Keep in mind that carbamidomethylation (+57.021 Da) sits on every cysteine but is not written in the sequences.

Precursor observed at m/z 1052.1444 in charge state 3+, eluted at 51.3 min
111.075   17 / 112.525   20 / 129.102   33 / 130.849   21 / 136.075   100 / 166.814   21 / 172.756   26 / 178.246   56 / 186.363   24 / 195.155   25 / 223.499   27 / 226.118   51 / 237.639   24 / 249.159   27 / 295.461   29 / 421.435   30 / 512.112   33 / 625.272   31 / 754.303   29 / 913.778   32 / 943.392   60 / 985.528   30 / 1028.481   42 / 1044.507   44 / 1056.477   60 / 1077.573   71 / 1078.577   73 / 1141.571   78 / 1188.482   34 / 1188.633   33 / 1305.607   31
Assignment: EYHNVENGIATCLYEGYPQLFM[Oxidation]QFSK (confidence 60%)
Neutral mass: 3153.411 Da
Peaks accounted for: 1044.51: y8, 1141.57: y9, 943.39: b8, 1056.48: b9, 129.10: y1-H2O, 1077.57: y9-CH4SO, 625.27: b5-H2O, 754.30: b6-H2O, 1028.48: a9, 136.08: imm. Y, 1078.58: y9-CH4SO+i

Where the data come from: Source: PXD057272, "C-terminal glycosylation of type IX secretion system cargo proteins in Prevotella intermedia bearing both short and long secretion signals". The sample originates from Prevotella intermedia ATCC 25611 = DSM 20706. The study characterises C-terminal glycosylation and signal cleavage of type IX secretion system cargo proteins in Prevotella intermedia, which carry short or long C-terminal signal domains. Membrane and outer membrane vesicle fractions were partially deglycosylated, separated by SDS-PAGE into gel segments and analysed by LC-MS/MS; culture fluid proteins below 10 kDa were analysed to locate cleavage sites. Conditions of this sample: strain: ATCC 25611; medium: brain-heart infusion and tryptic soy broth with hemin, vitamin K and cysteine; time: 24 h growth. For digestion, trypsin was used. Acquisition instrument: Orbitrap Fusion Lumos.